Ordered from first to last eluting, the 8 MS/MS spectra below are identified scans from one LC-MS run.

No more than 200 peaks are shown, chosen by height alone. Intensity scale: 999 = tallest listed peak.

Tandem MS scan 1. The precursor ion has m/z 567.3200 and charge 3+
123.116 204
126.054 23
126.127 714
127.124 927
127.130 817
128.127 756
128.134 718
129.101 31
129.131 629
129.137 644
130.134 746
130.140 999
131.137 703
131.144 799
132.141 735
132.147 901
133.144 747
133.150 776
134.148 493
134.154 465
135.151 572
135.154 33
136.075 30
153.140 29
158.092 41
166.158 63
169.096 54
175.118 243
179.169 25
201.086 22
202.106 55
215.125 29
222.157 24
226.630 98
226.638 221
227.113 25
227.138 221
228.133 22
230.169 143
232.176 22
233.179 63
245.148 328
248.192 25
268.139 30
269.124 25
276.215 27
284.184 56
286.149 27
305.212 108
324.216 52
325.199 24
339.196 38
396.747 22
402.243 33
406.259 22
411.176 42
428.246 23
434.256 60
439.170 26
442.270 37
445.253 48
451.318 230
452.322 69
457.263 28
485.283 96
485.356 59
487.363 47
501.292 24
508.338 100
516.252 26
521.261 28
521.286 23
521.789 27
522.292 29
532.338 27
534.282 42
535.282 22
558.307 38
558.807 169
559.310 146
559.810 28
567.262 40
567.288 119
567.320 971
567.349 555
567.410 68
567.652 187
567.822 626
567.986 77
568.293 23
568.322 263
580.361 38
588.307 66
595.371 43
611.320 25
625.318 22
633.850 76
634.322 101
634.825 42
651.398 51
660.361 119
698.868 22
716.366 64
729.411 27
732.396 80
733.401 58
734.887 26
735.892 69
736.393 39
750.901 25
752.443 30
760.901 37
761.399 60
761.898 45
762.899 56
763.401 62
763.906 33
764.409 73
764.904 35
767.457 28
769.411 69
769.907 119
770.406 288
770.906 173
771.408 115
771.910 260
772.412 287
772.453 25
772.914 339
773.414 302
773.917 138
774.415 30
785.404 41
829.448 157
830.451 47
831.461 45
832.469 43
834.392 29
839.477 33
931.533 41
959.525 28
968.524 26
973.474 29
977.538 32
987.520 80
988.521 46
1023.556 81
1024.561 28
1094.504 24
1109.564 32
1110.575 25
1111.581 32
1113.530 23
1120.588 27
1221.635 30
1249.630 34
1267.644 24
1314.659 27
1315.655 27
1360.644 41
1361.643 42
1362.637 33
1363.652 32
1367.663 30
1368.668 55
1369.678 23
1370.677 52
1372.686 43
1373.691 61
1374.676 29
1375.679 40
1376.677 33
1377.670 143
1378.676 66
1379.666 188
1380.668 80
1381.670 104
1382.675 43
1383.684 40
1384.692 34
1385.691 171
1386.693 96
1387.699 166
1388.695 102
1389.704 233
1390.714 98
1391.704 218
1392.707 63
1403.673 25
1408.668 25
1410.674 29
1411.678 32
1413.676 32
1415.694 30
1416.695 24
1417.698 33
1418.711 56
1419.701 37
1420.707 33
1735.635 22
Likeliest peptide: [TMTpro]-ESRPSSTAEK[TMTpro] (90%)
Molecular formula: C59[13C]14H124N16[15N]4O25; Mass error: -0.9 ppm; Matched intensity: 56%; Backbone bonds with an ion: 8 of 9; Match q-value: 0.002; Protein match: Rho guanine nucleotide exchange factor 11 (Arhgef11, Q68FM7); Protein's organism: Mus musculus
Matched peaks: reporter ion 126.127, reporter ion 127.124, reporter ion 127.130, reporter ion 128.127, reporter ion 128.134, reporter ion 129.131, reporter ion 129.137, reporter ion 130.134, reporter ion 130.140, reporter ion 131.137, reporter ion 131.144, reporter ion 132.141, reporter ion 132.147, reporter ion 133.144, reporter ion 133.150, reporter ion 134.148, reporter ion 134.154, reporter ion 135.151, reporter ion 135.154, intact tag 305.212, b3^2 339.196, a1 406.259, b1 434.256, y1 451.318, y1 13C 452.322, b2 521.286, p^3 567.320, p^3 13C 567.652, p^3 13C2 567.986, y2 580.361, b9^2 625.318, y9^2 633.850, y3 651.398, b3-NH3 660.361, y4 752.443, y5 839.477, y7 1023.556, y7 13C 1024.561, b8 1120.588, a9 1221.635, b9 1249.630

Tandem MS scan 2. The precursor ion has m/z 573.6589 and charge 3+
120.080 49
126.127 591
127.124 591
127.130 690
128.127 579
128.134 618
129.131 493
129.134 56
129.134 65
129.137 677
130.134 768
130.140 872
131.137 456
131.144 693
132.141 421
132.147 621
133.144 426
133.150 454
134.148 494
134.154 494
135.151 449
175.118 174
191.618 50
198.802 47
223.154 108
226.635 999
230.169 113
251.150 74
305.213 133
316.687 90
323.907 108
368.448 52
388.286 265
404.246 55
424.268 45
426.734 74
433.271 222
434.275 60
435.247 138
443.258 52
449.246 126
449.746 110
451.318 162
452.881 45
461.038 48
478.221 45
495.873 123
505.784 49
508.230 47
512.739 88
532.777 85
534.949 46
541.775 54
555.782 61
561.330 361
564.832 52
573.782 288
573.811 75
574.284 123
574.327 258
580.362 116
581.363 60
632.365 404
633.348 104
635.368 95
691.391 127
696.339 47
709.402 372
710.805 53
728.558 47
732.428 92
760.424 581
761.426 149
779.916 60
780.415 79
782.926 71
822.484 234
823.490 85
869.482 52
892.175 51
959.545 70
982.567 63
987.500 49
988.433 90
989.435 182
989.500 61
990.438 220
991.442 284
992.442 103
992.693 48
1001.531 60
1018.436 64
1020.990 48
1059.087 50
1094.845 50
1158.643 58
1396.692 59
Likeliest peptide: [TMTpro]-QQAQHLEEK[TMTpro] (99%)
Molecular formula: C62[13C]14H125N17[15N]4O23; Mass error: -3.5 ppm; Matched intensity: 70%; Backbone bonds with an ion: 8 of 8; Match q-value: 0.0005; Protein match: A-kinase anchor protein 13 (Akap13, E9Q394); Protein's organism: Mus musculus
Matched peaks: reporter ion 126.127, reporter ion 127.124, reporter ion 127.130, reporter ion 128.127, reporter ion 128.134, reporter ion 129.131, reporter ion 129.134, reporter ion 129.134, reporter ion 129.137, reporter ion 130.134, reporter ion 130.140, reporter ion 131.137, reporter ion 131.144, reporter ion 132.141, reporter ion 132.147, reporter ion 133.144, reporter ion 133.150, reporter ion 134.148, reporter ion 134.154, reporter ion 135.151, intact tag 305.213, b1 433.271, b1 13C 434.275, b5^2 449.246, b5^2 13C 449.746, y1 451.318, b6^2 505.784, b2 561.330, y2 580.362, y2 13C 581.363, b3 632.365, y3-H2O 691.391, y3 709.402, a4 732.428, b4 760.424, b4 13C 761.426, y4 822.484, y4 13C 823.490, y5 959.545, y7 1158.643

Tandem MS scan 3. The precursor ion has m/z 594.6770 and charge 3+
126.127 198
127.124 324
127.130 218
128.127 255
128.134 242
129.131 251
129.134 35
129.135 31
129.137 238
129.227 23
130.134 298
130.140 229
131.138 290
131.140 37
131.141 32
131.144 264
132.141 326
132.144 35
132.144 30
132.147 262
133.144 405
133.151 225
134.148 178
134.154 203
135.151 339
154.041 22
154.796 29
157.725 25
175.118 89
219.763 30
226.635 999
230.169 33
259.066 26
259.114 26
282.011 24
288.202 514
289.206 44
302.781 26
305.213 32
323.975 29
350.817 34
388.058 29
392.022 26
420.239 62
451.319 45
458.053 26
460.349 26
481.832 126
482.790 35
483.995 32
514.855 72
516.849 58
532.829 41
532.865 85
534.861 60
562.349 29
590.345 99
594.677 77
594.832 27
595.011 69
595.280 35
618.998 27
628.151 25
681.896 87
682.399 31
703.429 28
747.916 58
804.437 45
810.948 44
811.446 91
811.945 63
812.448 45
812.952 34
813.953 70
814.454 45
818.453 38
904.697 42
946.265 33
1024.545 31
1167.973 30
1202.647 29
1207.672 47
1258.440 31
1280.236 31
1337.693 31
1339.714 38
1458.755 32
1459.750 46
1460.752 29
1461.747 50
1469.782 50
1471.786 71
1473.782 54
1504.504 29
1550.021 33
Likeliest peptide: [TMTpro]-DGIIDK[TMTpro]EDLR (99%)
Molecular formula: C65[13C]14H134N16[15N]4O25; Mass error: -5.0 ppm; Matched intensity: 66%; Backbone bonds with an ion: 6 of 9; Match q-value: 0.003
Matched peaks: reporter ion 126.127, reporter ion 127.124, reporter ion 127.130, reporter ion 128.127, reporter ion 128.134, reporter ion 129.131, reporter ion 129.134, reporter ion 129.135, reporter ion 129.137, reporter ion 130.134, reporter ion 130.140, reporter ion 131.138, reporter ion 131.140, reporter ion 131.141, reporter ion 131.144, reporter ion 132.141, reporter ion 132.144, reporter ion 132.144, reporter ion 132.147, reporter ion 133.144, reporter ion 133.151, reporter ion 134.148, reporter ion 134.154, reporter ion 135.151, y1 175.118, y2 288.202, y2 13C 289.206, intact tag 305.213, b1 420.239, y5^2 482.790, a3 562.349, b3 590.345, p^3 594.677, p^3 13C 595.011, y9^2 681.896, y9^2 13C 682.399, b4 703.429, b8^2 747.916, b5 818.453

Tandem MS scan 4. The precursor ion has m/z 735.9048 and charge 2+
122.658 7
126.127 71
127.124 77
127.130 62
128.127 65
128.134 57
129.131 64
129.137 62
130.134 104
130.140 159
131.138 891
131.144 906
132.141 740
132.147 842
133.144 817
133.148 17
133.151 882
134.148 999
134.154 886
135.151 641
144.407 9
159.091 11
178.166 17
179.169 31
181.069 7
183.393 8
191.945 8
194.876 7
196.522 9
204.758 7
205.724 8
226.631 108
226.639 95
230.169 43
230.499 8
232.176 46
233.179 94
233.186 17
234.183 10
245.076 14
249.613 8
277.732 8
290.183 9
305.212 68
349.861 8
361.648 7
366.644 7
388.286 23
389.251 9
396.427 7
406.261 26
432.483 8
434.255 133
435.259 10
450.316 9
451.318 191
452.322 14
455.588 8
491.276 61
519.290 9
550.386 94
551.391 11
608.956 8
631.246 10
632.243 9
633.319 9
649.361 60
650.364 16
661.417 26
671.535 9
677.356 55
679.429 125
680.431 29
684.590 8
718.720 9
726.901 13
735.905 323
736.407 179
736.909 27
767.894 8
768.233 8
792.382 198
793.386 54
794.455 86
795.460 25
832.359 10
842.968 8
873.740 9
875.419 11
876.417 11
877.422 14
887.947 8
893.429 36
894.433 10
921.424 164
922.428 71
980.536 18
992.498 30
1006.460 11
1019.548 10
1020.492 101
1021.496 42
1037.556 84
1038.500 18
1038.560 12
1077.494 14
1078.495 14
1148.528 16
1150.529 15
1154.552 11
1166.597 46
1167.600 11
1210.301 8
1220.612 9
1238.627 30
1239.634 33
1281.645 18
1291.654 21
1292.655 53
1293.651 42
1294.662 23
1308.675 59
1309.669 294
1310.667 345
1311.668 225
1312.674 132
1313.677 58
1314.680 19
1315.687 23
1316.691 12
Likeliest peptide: [TMTpro]-EGWDEVK[TMTpro] (99%)
Molecular formula: C54[13C]14H105N11[15N]4O20; Mass error: -4.1 ppm; Matched intensity: 82%; Backbone bonds with an ion: 6 of 6; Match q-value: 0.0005; Protein match: Nebulin (Neb, A0A571BF58); Protein's organism: Mus musculus
Matched peaks: reporter ion 126.127, reporter ion 127.124, reporter ion 127.130, reporter ion 128.127, reporter ion 128.134, reporter ion 129.131, reporter ion 129.137, reporter ion 130.134, reporter ion 130.140, reporter ion 131.138, reporter ion 131.144, reporter ion 132.141, reporter ion 132.147, reporter ion 133.144, reporter ion 133.148, reporter ion 133.151, reporter ion 134.148, reporter ion 134.154, reporter ion 135.151, imm. W 159.091, internal-DE 245.076, intact tag 305.212, a1 406.261, b1 434.255, b1 13C 435.259, y1 451.318, y1 13C 452.322, b2 491.276, y2 550.386, y2 13C 551.391, a3 649.361, a3 13C 650.364, y3-H2O 661.417, b3 677.356, y3 679.429, y3 13C 680.431, p-H2O^2 726.901, p^2 735.905, p^2 13C 736.407, p^2 13C2 736.909, b4 792.382, b4 13C 793.386, y4 794.455, y4 13C 795.460, a5 893.429, a5 13C 894.433, b5 921.424, b5 13C 922.428, y5 980.536, a6 992.498, y6-H2O 1019.548, b6 1020.492, b6 13C 1021.496, y6 1037.556, y6 13C 1038.560

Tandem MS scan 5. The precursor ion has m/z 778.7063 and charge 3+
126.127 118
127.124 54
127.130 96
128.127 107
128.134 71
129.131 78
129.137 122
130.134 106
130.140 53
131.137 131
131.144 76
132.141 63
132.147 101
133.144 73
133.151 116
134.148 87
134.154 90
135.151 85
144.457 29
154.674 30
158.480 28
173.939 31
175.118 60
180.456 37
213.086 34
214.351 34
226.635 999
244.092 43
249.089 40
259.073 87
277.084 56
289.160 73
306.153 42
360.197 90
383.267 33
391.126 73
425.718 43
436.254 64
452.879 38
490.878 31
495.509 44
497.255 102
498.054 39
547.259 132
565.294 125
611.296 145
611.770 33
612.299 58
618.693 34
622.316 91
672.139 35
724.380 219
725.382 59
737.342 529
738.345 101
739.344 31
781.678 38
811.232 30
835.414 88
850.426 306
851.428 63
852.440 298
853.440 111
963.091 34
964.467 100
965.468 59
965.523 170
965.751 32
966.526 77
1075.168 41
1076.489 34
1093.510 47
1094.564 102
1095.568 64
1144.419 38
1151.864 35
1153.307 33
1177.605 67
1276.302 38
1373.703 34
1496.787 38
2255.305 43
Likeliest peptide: [TMTpro]-MEGDLNEM[Oxidation]EIQLNHANR (99%)
Molecular formula: C89[13C]7H157N27[15N]2O34S2; Mass error: -4.0 ppm; Matched intensity: 71%; Backbone bonds with an ion: 16 of 16; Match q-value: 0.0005
Matched peaks: reporter ion 126.127, reporter ion 127.124, reporter ion 127.130, reporter ion 128.127, reporter ion 128.134, reporter ion 129.131, reporter ion 129.137, reporter ion 130.134, reporter ion 130.140, reporter ion 131.137, reporter ion 131.144, reporter ion 132.141, reporter ion 132.147, reporter ion 133.144, reporter ion 133.151, reporter ion 134.148, reporter ion 134.154, reporter ion 135.151, y1 175.118, internal-NE 244.092, internal-EM[Oxidation]-CO 249.089, internal-EM[Oxidation]-H2O 259.073, internal-EM[Oxidation] 277.084, y2 289.160, y5^2 306.153, y3 360.197, internal-NEM[Oxidation] 391.126, b1 436.254, y4 497.255, b2 565.294, y5 611.296, y5 13C 612.299, b3 622.316, y6 724.380, y6 13C 725.382, b4 737.342, b4 13C 738.345, b4 13C2 739.344, y7-NH3 835.414, b5 850.426, b5 13C 851.428, y7 852.440, y7 13C 853.440, b6 964.467, b6 13C 965.468, y8 965.523, y8 13C 966.526, b7-NH3 1076.489, b7 1093.510, y9 1094.564, y9 13C 1095.568, y10-CH4SO 1177.605

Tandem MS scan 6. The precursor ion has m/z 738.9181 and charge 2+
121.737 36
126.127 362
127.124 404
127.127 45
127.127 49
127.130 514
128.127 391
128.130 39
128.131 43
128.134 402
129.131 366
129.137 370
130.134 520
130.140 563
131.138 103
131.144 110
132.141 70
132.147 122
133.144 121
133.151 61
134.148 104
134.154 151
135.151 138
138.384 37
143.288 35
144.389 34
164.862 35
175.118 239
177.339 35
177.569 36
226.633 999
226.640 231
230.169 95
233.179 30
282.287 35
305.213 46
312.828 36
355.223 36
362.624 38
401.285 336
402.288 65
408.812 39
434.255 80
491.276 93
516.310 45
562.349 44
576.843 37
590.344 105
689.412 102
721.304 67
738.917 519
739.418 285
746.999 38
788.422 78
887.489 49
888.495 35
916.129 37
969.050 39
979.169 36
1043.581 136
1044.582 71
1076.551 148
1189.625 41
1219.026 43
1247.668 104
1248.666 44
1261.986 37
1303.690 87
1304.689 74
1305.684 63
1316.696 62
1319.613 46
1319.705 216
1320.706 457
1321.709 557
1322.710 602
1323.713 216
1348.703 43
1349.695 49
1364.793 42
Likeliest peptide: [TMTpro]-EGVVGGSADLIR (99%)
Molecular formula: C57[13C]7H110N16[15N]2O21; Mass error: -3.5 ppm; Matched intensity: 61%; Backbone bonds with an ion: 8 of 11; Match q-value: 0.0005; Protein match: Ral guanine nucleotide dissociation stimulator-like 2 (Rgl2, Q61193); Protein's organism: Mus musculus
Matched peaks: reporter ion 126.127, reporter ion 127.124, reporter ion 127.127, reporter ion 127.127, reporter ion 127.130, reporter ion 128.127, reporter ion 128.130, reporter ion 128.131, reporter ion 128.134, reporter ion 129.131, reporter ion 129.137, reporter ion 130.134, reporter ion 130.140, reporter ion 131.138, reporter ion 131.144, reporter ion 132.141, reporter ion 132.147, reporter ion 133.144, reporter ion 133.151, reporter ion 134.148, reporter ion 134.154, reporter ion 135.151, y1 175.118, intact tag 305.213, y3 401.285, y3 13C 402.288, b1 434.255, b2 491.276, y4 516.310, a3 562.349, b3 590.344, b4 689.412, p^2 738.917, p^2 13C 739.418, y8 788.422, y9 887.489, y9 13C 888.495, y11 1043.581, y11 13C 1044.582, b9 1076.551, b10 1189.625

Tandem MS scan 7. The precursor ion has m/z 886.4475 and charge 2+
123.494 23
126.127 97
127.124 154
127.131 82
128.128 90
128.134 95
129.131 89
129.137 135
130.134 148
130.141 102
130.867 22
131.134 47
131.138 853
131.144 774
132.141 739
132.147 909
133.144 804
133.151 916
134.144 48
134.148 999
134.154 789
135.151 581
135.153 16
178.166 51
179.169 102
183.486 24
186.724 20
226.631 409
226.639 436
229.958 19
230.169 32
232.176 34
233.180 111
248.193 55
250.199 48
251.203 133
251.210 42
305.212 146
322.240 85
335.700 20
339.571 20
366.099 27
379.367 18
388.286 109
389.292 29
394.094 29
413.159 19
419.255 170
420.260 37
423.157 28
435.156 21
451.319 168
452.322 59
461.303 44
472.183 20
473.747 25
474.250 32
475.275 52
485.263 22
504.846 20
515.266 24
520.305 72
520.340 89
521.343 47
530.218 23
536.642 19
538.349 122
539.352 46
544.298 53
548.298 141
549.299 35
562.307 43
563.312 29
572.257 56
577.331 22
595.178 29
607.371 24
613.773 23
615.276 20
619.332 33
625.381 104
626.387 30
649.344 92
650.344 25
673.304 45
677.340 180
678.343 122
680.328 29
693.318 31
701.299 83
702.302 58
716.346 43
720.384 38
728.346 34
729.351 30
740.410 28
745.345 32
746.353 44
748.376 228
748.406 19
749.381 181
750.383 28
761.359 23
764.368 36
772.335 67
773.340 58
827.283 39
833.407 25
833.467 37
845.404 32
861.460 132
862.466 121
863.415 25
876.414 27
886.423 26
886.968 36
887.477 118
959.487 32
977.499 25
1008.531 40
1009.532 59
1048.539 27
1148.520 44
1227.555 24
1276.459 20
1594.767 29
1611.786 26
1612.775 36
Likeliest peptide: [TMTpro]-NEEAENENSK[TMTpro] (90%)
Molecular formula: C60[13C]14H120N16[15N]4O29; Mass error: -4.3 ppm; Matched intensity: 71%; Backbone bonds with an ion: 6 of 9; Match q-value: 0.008; Protein match: Centrosomal protein of 290 kDa (Cep290, Q6A078); Protein's organism: Mus musculus
Matched peaks: reporter ion 126.127, reporter ion 127.124, reporter ion 127.131, reporter ion 128.128, reporter ion 128.134, reporter ion 129.131, reporter ion 129.137, reporter ion 130.134, reporter ion 130.141, reporter ion 131.134, reporter ion 131.138, reporter ion 131.144, reporter ion 132.141, reporter ion 132.147, reporter ion 133.144, reporter ion 133.151, reporter ion 134.144, reporter ion 134.148, reporter ion 134.154, reporter ion 135.151, reporter ion 135.153, intact tag 305.212, b1 419.255, b1 13C 420.260, y1 451.319, y1 13C 452.322, a2 520.305, y2-H2O 520.340, y2-H2O 13C 521.343, y2 538.349, y2 13C 539.352, b2 548.298, b2 13C 549.299, a3 649.344, a3 13C 650.344, b3 677.340, b3 13C 678.343, a4 720.384, b4 748.376, b4 13C 749.381, b4 13C2 750.383

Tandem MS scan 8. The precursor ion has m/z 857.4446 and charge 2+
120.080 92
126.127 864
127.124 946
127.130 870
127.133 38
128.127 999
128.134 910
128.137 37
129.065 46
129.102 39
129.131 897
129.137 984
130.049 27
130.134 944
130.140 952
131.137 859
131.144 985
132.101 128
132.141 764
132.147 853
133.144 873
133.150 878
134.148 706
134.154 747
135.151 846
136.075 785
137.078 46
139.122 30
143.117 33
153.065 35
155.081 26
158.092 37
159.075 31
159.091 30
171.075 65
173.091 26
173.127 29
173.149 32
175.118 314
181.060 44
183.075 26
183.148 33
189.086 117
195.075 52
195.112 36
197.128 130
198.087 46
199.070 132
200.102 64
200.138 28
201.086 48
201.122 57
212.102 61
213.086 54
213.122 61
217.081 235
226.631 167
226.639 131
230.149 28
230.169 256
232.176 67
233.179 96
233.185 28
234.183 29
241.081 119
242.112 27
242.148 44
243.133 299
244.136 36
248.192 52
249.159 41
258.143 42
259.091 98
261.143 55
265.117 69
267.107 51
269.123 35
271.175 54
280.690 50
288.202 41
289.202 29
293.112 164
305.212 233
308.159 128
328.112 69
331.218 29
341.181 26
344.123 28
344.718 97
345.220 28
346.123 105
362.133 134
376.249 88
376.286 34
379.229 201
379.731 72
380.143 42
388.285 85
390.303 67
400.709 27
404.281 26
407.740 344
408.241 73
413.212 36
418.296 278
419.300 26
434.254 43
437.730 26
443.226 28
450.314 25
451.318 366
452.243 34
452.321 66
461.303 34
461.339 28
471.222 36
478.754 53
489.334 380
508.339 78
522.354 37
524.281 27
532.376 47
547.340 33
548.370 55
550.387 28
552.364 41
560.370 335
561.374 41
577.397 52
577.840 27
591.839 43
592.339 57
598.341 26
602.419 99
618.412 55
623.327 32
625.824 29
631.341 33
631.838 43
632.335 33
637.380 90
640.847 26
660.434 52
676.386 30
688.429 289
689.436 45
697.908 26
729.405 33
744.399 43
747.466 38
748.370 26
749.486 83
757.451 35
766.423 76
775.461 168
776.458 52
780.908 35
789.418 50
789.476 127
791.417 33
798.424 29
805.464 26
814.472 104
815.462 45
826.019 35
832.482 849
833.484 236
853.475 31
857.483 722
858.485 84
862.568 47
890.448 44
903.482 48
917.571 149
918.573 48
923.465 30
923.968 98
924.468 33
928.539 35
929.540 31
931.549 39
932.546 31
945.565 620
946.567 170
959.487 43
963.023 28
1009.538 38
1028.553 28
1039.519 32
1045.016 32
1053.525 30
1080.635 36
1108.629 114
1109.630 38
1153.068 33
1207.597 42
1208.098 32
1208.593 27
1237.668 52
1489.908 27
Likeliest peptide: [TMTpro]-LAAQSGLYESEEL (99%)
Molecular formula: C69[13C]7H121N15[15N]2O27; Mass error: -2.7 ppm; Matched intensity: 71%; Backbone bonds with an ion: 10 of 12; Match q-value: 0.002; Protein match: Myotilin (Myot, Q9JIF9); Protein's organism: Mus musculus
Matched peaks: reporter ion 126.127, reporter ion 127.124, reporter ion 127.130, reporter ion 127.133, reporter ion 128.127, reporter ion 128.134, reporter ion 128.137, reporter ion 129.131, reporter ion 129.137, reporter ion 130.134, reporter ion 130.140, reporter ion 131.137, reporter ion 131.144, reporter ion 132.141, reporter ion 132.147, reporter ion 133.144, reporter ion 133.150, reporter ion 134.148, reporter ion 134.154, reporter ion 135.151, imm. Y 136.075, imm. Y 13C 137.078, y2-H2O 243.133, y2-H2O 13C 244.136, internal-SGL 258.143, y2 261.143, intact tag 305.212, internal-ESE-H2O 328.112, internal-ESE 346.123, internal-YES-H2O 362.133, internal-YES 380.143, a1 390.303, b1 418.296, b1 13C 419.300, a2 461.339, b2 489.334, a3 532.376, b3 560.370, b3 13C 561.374, a4 660.434, b4 688.429, b4 13C 689.436, a5 747.466, b5-H2O 757.451, b5 775.461, b5 13C 776.458, b6-H2O 814.472, b6-NH3 815.462, b6 832.482, b6 13C 833.484, a7 917.571, a7 13C 918.573, b7-NH3 928.539, b7-NH3 13C 929.540, b7 945.565, b7 13C 946.567, a8 1080.635, b8 1108.629, b8 13C 1109.630, b9 1237.668

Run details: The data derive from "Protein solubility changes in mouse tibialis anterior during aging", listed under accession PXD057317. Organism of origin: Mus musculus. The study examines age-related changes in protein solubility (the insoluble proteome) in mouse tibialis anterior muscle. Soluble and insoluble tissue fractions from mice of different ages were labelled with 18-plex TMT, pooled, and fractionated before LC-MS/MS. Recorded for this sample: material: tibialis anterior muscle; fraction: 54. Protease: trypsin. Note that the data were acquired on Orbitrap Exploris 480 with HCD fragmentation.